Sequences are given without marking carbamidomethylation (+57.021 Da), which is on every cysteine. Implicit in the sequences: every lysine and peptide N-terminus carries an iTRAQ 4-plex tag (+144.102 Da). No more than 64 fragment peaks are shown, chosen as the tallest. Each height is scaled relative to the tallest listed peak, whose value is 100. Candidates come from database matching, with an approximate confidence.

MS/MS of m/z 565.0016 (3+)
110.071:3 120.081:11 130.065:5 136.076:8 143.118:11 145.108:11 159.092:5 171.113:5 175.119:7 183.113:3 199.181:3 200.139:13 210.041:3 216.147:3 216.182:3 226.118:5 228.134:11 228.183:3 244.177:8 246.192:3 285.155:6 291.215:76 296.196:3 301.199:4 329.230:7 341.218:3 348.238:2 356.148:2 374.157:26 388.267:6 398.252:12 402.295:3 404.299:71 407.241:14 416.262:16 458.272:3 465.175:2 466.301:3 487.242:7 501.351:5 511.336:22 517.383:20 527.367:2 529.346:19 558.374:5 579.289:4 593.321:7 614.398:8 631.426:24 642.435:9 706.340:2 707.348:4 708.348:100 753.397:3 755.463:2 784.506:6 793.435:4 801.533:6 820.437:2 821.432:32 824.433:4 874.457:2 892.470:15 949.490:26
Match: VYWDLAGLNLIK (0.99)
PTMs: only the fixed ones; Molecular formula: C76[13C]6H129N17[15N]2O19; Intensity explained: 69%; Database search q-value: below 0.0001; Observed mass: 1691.983 Da; Order taken from the database: none
Peak identities: 291.215 is y1; 404.299 is y2; 517.383 is y3; 631.426 is y4; 801.533 is y6; 244.177 is b1; 407.241 is b2; 593.321 is b3; 708.348 is b4; 821.432 is b5; 892.470 is b6; 949.490 is b7; 614.398 is y4-NH3; 784.506 is y6-NH3; 874.457 is b6-H2O; 216.182 is a1; 793.435 is a5; 143.118 is GL-CO internal; 171.113 is GL internal; 200.139 is LN-CO internal; 228.134 is LN internal; 285.155 is GLN internal; 341.218 is LNL internal; 465.175 is YWD internal; 136.076 is Y immonium; 159.092 is W immonium; 145.108 is intact tag

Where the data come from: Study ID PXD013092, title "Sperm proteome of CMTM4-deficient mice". Taxonomy: Mus musculus. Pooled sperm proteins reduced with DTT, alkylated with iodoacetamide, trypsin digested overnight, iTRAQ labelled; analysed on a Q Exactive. Sample conditions: material: sperm; itraq mix: Cmtm4 knockout and wild type. Protein cleavage by trypsin. Recorded on Q Exactive.